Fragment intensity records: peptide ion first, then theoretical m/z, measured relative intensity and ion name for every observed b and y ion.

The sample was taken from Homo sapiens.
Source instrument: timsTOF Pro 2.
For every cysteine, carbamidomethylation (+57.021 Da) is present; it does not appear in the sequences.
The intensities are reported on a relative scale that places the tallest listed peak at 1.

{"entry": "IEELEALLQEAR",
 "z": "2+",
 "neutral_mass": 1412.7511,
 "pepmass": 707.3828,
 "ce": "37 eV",
 "peaks": [[243.134, 0.72, "b2"], [246.156, 0.52, "y2"], [372.177, 0.65, "b3"], [375.199, 0.73, "y3"], [503.257, 0.59, "y4"], [614.303, 0.75, "b5"], [616.341, 1.00, "y5"], [685.340, 0.59, "b6"], [729.425, 0.54, "y6"], [800.462, 0.90, "y7"], [911.508, 0.22, "b8"], [929.505, 0.88, "y8"], [1042.589, 0.81, "y9"], [1171.632, 0.47, "y10"]]}

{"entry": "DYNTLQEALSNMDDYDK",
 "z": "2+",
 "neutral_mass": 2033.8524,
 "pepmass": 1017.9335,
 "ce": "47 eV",
 "peaks": [[262.140, 0.69, "y2"], [393.140, 0.34, "b3"], [425.203, 0.55, "y3"], [494.188, 0.71, "b4"], [540.230, 0.40, "y4"], [607.272, 0.30, "b5"], [655.257, 0.40, "y5"], [735.331, 0.26, "b6"], [786.297, 0.46, "y6"], [864.373, 0.49, "b7"], [900.340, 0.45, "y7"], [935.411, 0.17, "b8"], [987.372, 1.00, "y8"], [1048.495, 0.33, "b9"], [1100.456, 0.19, "y9"], [1135.527, 0.34, "b10"], [1171.494, 0.24, "y10"], [1300.536, 0.46, "y11"], [1428.595, 0.25, "y12"], [1541.679, 0.16, "y13"], [1642.726, 0.28, "y14"]]}

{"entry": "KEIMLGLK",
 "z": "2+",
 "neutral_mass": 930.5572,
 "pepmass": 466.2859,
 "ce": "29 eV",
 "peaks": [[260.197, 0.95, "y2"], [317.218, 0.67, "y3"], [371.229, 0.73, "b3"], [430.302, 0.63, "y4"], [502.269, 0.14, "b4"], [561.343, 0.63, "y5"], [615.353, 0.19, "b5"], [672.375, 0.55, "b6"], [674.427, 1.00, "y6"], [785.459, 0.56, "b7"], [803.470, 0.90, "y7"]]}

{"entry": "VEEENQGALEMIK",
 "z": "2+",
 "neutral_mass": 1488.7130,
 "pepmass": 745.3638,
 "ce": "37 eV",
 "peaks": [[358.161, 0.83, "b3"], [391.237, 1.00, "y3"], [633.364, 0.62, "y5"], [704.401, 0.46, "y6"], [729.305, 0.78, "b6"], [761.423, 0.59, "y7"], [889.481, 0.41, "y8"], [1261.609, 0.16, "y11"]]}